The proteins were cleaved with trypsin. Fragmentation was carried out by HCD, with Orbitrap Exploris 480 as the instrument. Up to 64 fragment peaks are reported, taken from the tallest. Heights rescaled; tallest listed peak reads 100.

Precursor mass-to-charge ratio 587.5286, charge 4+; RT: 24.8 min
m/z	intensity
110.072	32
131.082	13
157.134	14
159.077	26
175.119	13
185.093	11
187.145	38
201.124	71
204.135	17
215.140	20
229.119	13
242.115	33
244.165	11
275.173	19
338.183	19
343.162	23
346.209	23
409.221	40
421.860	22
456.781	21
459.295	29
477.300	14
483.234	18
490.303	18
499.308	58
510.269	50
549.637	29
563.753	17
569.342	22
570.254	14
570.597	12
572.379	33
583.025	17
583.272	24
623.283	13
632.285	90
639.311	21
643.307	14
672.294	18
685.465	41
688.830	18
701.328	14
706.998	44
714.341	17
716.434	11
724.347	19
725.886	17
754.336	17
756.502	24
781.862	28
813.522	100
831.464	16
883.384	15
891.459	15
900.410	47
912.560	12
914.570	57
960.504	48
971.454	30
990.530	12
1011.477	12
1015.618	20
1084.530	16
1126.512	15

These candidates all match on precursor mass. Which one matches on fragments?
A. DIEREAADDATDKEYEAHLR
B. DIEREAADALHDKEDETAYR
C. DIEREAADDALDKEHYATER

Answer: B

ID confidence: very strong
Ions assigned: 632.285 = y10++; 201.124 = a2; 510.269 = y4; 900.410 = b8; 706.998 = y18+++; 409.221 = y3; 110.072 = immonium H; 971.454 = b9; 781.862 = y13++; 583.272 = p-NH3++++; 421.860 = y10+++; 639.311 = y5; 338.183 = y2; 724.347 = y12++; 483.234 = y12+++; 688.830 = y11++; 583.025 = p-H2O++++; 754.336 = y6; 563.753 = y9++; 714.341 = b6; 1084.530 = b10; 883.384 = y7; 1126.512 = y9; 643.307 = b5; 623.283 = y10-H2O++; 175.119 = y1; 229.119 = b2; 1011.477 = y8
Probably mixed in: ASTTGALILAAGK [z=2] - 159.077 = b2; 204.135 = y2; 275.173 = y3; 346.209 = y4; 459.295 = y5; 572.379 = y6; 685.465 = y7; 756.502 = y8; 813.522 = y9; 914.570 = y10; 1015.618 = y11